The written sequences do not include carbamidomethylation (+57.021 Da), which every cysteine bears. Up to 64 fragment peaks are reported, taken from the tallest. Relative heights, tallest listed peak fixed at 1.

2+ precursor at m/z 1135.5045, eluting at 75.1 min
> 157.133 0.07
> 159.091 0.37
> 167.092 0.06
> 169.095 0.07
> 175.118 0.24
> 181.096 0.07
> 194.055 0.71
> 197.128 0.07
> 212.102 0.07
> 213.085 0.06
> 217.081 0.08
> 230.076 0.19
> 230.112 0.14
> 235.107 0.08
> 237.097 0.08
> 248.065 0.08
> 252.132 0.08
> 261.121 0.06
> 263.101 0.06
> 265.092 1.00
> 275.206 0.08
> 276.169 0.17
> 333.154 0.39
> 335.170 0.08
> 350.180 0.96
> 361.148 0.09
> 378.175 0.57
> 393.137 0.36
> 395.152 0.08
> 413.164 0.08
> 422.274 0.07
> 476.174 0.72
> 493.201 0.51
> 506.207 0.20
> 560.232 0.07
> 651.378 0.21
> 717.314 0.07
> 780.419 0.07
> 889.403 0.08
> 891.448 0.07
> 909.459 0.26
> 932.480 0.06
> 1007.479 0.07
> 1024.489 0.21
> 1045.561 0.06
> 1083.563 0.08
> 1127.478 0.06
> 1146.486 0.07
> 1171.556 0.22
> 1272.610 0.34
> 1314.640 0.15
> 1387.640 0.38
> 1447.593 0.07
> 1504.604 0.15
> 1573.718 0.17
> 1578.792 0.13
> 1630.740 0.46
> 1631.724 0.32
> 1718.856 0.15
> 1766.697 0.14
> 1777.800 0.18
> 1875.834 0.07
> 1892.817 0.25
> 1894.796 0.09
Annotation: -
Putative peptide: no confident match
Observed mass: 2268.994 Da

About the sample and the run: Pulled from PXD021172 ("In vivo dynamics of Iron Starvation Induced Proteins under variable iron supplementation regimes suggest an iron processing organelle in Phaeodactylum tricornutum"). Material from Phaeodactylum tricornutum was analysed. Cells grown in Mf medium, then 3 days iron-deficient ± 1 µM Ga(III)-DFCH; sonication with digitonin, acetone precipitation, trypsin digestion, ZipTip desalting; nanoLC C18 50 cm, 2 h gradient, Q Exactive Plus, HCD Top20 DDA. Experimental condition: material: cells. enzyme=trypsin. Source instrument: Q Exactive Plus.